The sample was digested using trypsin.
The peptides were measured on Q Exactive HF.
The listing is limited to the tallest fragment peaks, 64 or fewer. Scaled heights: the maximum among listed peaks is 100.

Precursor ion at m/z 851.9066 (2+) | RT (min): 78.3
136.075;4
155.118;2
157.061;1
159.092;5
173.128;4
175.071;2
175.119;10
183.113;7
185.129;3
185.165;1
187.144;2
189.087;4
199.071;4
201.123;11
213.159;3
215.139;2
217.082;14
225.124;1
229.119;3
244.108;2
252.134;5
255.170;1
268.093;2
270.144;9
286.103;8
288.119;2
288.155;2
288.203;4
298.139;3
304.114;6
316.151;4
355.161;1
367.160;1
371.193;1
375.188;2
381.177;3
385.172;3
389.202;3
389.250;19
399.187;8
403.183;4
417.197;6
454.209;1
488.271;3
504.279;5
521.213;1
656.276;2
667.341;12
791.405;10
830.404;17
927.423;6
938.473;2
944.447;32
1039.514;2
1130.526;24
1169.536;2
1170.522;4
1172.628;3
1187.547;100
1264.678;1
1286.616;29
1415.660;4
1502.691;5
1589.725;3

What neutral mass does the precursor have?
Mass (neutral) 1701.799 Da, computed as (m/z − 1.00728) × 2.

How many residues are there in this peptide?
14 residues.

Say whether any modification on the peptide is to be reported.
No, none.

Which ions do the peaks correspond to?
y1+ (175.119); y2+ (288.203); y3+ (389.250); y4+ (504.279); y5+ (667.341); y6+ (830.404); y7+ (944.447); y8+ (1130.526); y9+ (1187.547); y10+ (1286.616); y11+ (1415.660); y12+ (1502.691); y13+ (1589.725); b2+ (201.123); b3+ (288.155); b4+ (417.197); y7-NH3+ (927.423); y9-H2O+ (1169.536); y9-NH3+ (1170.522); b2-H2O+ (183.113); b3-H2O+ (270.144); b4-H2O+ (399.187); a2+ (173.128); a4+ (389.202); internal SS-H2O (157.061); internal SS (175.071); internal TI-CO (187.144); internal SE-CO (189.087); internal SE-H2O (199.071); internal TI (215.139); internal SE (217.082); internal EV (229.119); internal GW (244.108); internal SSE-H2O (286.103); internal SEV-H2O (298.139); internal SSE (304.114); internal SEV (316.151); internal SSEV (403.183); internal GWNY (521.213); immonium Y (136.075); immonium W (159.092)

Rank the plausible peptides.
LSSEVGWNYYDTIR
Assignment confidence: high, 99%
Also possible: nothing close